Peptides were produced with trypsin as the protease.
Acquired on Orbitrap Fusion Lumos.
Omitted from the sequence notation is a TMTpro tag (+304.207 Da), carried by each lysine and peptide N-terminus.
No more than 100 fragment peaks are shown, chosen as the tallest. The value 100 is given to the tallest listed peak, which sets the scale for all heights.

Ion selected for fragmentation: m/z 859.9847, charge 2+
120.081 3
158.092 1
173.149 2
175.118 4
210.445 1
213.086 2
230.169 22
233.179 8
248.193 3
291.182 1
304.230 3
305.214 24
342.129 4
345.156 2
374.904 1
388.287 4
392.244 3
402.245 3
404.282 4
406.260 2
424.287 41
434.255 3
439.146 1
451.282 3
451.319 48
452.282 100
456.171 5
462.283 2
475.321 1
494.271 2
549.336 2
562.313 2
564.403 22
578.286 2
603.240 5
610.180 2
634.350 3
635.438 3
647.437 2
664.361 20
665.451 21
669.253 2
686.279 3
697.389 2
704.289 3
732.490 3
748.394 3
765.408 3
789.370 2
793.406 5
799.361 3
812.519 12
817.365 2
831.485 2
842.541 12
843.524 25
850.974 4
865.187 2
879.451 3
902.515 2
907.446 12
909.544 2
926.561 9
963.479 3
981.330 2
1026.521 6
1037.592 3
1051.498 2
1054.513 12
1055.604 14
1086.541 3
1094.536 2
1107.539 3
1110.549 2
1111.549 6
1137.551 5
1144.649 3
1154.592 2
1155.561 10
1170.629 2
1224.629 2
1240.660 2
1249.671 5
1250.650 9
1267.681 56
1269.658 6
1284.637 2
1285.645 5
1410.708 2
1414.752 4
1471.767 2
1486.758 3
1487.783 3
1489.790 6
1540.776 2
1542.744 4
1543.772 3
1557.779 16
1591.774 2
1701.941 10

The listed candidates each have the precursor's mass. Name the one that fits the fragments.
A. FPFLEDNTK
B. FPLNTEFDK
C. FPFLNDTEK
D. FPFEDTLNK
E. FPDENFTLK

The answer is FPDENFTLK, option E. Match counts for b and y ions: 6 for A, 6 for B, 6 for C, 7 for D and 16 for E.

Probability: 99%
Peak assignments: 451.319 (y1) | 564.403 (y2) | 665.451 (y3) | 812.519 (y4) | 926.561 (y5) | 1055.604 (y6) | 1170.629 (y7) | 1267.681 (y8) | 634.350 (y8^2) | 452.282 (b1) | 549.336 (b2) | 664.361 (b3) | 793.406 (b4) | 907.446 (b5) | 1054.513 (b6) | 1155.561 (b7) | 647.437 (y3-H2O) | 1037.592 (y6-H2O) | 1249.671 (y8-H2O) | 1137.551 (b7-H2O) | 424.287 (a1) | 765.408 (a4) | 879.451 (a5) | 1026.521 (a6) | 850.974 (prec-H2O^2) | 213.086 (int PD) | 342.129 (int PDE) | 456.171 (int PDEN) | 603.240 (int PDENF) | 704.289 (int PDENFT) | 120.081 (F immonium) | 305.214 (cleaved tag)